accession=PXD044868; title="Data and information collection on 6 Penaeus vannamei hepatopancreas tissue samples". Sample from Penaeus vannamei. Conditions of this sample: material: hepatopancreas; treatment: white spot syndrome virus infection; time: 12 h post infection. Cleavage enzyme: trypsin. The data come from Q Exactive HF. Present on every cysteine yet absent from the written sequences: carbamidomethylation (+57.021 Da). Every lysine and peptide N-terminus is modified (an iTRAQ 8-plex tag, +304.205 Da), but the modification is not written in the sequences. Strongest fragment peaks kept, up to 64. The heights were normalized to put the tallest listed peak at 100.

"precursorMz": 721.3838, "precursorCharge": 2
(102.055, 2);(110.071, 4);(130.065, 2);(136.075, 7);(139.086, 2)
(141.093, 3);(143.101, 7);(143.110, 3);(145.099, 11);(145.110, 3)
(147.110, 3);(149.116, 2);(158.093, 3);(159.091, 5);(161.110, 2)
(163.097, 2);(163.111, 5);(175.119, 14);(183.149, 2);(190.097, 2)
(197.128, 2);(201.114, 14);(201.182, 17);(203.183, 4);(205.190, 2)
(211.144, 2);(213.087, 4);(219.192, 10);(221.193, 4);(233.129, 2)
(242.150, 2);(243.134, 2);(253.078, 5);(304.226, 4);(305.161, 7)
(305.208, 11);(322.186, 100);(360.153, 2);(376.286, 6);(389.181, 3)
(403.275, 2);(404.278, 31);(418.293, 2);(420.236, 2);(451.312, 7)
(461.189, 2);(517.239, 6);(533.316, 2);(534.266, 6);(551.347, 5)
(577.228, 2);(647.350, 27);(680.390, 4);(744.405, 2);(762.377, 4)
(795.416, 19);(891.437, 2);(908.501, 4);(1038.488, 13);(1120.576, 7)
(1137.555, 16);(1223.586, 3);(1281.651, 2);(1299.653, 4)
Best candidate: VFEDLPN(deam)FR (confidence 99%)
Elemental formula: C60[13C]7H100N15[15N]O19; Calculated mass: 1440.7556 Da; Error: -1.8 ppm; Intensity explained: 58%; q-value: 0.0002; From protein: Hemocyanin (C7M84_003479, A0A3R7PUZ2); Organism: Penaeus vannamei
Explained peaks: 175.119 is y1, 322.186 is y2, 534.266 is y4, 647.350 is y5, 762.377 is y6, 1038.488 is y8, 404.278 is b1, 551.347 is b2, 680.390 is b3, 795.416 is b4, 908.501 is b5, 1120.576 is b7, 158.093 is y1-NH3, 305.161 is y2-NH3, 517.239 is y4-NH3, 376.286 is a1, 183.149 is int LP-CO, 211.144 is int LP, 213.087 is int PN(deam), 360.153 is int PN(deam)F, 102.055 is Imm-E